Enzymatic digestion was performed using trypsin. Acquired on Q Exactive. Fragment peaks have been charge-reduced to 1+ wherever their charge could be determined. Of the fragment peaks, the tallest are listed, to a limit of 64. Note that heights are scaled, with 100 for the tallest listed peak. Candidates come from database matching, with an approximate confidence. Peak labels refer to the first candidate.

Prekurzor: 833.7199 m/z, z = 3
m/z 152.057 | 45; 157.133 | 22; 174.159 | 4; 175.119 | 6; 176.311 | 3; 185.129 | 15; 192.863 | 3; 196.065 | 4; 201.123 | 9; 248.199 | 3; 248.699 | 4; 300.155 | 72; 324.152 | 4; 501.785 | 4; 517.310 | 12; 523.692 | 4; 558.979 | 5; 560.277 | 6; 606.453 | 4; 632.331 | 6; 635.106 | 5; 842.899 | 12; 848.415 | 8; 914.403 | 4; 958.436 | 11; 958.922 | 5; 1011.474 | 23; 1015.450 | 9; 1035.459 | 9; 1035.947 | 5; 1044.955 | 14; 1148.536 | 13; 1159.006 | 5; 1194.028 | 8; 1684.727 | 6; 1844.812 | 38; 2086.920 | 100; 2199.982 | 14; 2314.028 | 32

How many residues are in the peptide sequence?
A total of 21 residues.

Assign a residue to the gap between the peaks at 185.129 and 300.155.
The residue matching the gap of 115.026 is aspartate (D), residue mass 115.027.

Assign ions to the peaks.
175.119 -> y1, 517.310 -> y4, 632.331 -> y5, 848.415 -> y7, 1011.474 -> y8, 1148.536 -> y9, 842.899 -> y13++, 1844.812 -> y14, 958.436 -> y15++, 1015.450 -> y16++, 2086.920 -> y17, 2199.982 -> y18, 185.129 -> b2, 300.155 -> b3, 914.403 -> y14-NH3++, 1035.459 -> y17-NH3++, 157.133 -> a2

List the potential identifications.
IADLGNAC[Carbamidomethyl]WVNHHYTDDIQTR
Probability correct: 0.99
Competing matches: none